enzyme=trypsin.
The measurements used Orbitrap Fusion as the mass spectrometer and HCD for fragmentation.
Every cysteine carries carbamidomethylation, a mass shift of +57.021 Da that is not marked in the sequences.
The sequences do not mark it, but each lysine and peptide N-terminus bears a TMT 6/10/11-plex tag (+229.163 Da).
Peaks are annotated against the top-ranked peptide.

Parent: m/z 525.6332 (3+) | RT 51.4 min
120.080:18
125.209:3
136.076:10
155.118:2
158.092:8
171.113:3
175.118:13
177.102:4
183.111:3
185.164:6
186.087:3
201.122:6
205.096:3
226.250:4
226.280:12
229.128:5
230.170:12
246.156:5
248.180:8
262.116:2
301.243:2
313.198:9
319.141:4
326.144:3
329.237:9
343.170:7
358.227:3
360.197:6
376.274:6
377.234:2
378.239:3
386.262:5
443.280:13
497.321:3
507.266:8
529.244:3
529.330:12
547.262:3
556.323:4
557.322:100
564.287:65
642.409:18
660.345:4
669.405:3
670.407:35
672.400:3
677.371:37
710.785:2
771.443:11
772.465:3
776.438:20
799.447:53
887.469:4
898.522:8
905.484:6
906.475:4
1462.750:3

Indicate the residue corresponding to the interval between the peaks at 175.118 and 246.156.
A gap of 71.038 fits alanine (A), residue mass 71.037.

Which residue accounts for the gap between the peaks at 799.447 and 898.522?
The residue mass of valine (V) is 99.068, which matches the gap of 99.075.

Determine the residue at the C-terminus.
Arginine, R.

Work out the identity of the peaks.
175.12,y1+ +R
246.16,y2+ +A
360.20,y3+ +N
507.27,y4+ +F
564.29,y5+ +G
677.37,y6+ +L
776.44,y7+ +V
905.48,y8+ +E
329.24,b1+ +V
386.26,b2+ +G
443.28,b3+ +G
557.32,b4+ +N
670.41,b5+ +I
799.45,b6+ +E
898.52,b7+ +V
158.09,y1-NH3+
229.13,y2-NH3+
343.17,y3-NH3+
547.26,y5-NH3+
660.35,y6-NH3+
887.47,y8-H2O+
301.24,a1+
529.33,a4+
642.41,a5+
171.11,internal LG
177.10,internal GF-CO
186.09,internal NA
205.10,internal GF
262.12,internal FN
319.14,internal GFN
120.08,immonium F
230.17,whole tag

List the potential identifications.
#1 VGGNIEVLGFNAR	99%

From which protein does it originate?
Chromodomain-helicase-DNA-binding protein 5 (CHD5, Q8TDI0), residues 1415 to 1427; number of other genes with the same peptide: 1.

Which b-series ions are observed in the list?
b1, b2, b3, b4, b5, b6 and b7.

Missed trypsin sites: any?
None were missed.